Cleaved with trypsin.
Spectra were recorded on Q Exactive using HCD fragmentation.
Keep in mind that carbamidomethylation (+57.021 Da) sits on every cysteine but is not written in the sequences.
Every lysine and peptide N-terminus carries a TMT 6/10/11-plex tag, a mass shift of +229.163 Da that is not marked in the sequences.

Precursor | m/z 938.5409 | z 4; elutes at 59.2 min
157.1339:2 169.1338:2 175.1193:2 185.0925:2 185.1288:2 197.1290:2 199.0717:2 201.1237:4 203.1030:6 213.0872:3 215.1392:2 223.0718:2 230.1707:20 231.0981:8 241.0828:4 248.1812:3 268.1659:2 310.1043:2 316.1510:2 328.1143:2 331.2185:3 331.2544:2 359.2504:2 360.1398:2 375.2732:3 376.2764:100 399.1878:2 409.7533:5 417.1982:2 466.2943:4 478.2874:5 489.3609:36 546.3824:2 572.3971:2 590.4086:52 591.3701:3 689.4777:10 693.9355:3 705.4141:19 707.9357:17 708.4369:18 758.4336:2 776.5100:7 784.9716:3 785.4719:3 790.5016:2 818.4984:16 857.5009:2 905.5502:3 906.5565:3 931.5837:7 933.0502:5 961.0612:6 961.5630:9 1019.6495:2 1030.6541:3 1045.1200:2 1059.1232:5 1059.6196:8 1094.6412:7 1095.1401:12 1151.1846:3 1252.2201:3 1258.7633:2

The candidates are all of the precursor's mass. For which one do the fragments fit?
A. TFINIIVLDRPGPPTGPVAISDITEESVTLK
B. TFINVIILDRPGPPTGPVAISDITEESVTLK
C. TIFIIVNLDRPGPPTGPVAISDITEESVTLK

(A)
Matched b and y fragment ions: 21 for A, 19 for B and 17 for C.

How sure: almost certain, 99%
What each peak is: {"y1": 376.2764, "y3": 590.4086, "y2": 489.3609, "intact tag": 230.1707, "b4": 705.4141, "b10++ 13C": 708.4369, "b10++": 707.9357, "b5": 818.4984, "b19++ 13C": 1095.1401, "y4": 689.4777, "b16++ 13C": 961.5630, "internal-TE": 231.0981, "b18++ 13C": 1059.6196, "b6": 931.5837, "b19++": 1094.6412, "y5": 776.5100, "b16++": 961.0612, "internal-TE-CO": 203.1030, "b2": 478.2874, "b18++": 1059.1232, "internal-IS": 201.1237, "b20++": 1151.1846, "b7": 1030.6541, "b3": 591.3701, "b22++": 1252.2201, "internal-TE-H2O": 213.0872, "b12++ 13C": 785.4719, "b1": 331.2185, "b12++": 784.9716, "y6 13C": 906.5565, "y6": 905.5502, "internal-ISD": 316.1510, "y3-H2O": 572.3971, "internal-PV-CO": 169.1338, "internal-TEE": 360.1398, "internal-AI-CO": 157.1339, "a5": 790.5016, "internal-IT": 215.1392, "y1-NH3": 359.2504, "internal-SDIT": 417.1982, "internal-PV": 197.1290, "b9": 1258.7633, "internal-AI": 185.1288, "internal-PVA": 268.1659}